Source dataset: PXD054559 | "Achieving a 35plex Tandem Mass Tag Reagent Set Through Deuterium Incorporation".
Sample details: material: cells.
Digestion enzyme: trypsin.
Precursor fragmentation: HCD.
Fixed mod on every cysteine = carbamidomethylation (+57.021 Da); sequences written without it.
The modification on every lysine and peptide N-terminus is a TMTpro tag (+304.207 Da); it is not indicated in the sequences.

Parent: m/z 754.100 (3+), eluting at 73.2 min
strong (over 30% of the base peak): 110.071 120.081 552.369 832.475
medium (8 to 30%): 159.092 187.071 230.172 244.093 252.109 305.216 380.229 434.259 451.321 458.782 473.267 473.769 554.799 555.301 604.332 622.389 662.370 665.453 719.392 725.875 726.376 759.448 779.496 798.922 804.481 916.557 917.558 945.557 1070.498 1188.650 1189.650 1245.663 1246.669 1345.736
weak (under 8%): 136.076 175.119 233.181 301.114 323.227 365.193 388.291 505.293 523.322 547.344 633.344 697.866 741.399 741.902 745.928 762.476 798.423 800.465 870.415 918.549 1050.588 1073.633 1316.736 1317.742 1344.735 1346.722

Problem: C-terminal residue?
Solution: K = lysine.

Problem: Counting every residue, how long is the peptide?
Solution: The peptide has 15 residues.

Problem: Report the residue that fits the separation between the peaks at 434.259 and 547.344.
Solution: The gap equals 113.085 and corresponds to leucine or isoleucine (L/I), which has a residue mass of 113.084.

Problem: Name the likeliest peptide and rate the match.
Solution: ELDGIIQDGVHNITK, very high

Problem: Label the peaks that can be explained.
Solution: immonium H at 110.07 | internal-QD at 244.09 | internal-HN at 252.11 | internal-QDG at 301.11 | whole tag at 305.22 | internal-HNI at 365.19 | b1 at 434.26 | y1 at 451.32 | y5(2+) at 458.78 | b2 at 547.34 | y2 at 552.37 | b3 at 662.37 | y3 at 665.45 | b4 at 719.39 | b11(2+) at 741.40 | b11(2+) 13C at 741.90 | y4-NH3 at 762.48 | y4 at 779.50 | b12(2+) at 798.42 | a5 at 804.48 | b5 at 832.48 | y5 at 916.56 | y5 13C at 917.56 | b6 at 945.56 | b8 at 1188.65 | b8 13C at 1189.65 | b9 at 1245.66 | b9 13C at 1246.67 | a10 at 1316.74 | a10 13C at 1317.74 | b10 at 1344.74

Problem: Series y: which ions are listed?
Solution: y1, y2, y3, y4 and y5.

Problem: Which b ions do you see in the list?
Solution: b1, b2, b3, b4, b5, b6, b8, b9, b10, b11 and b12.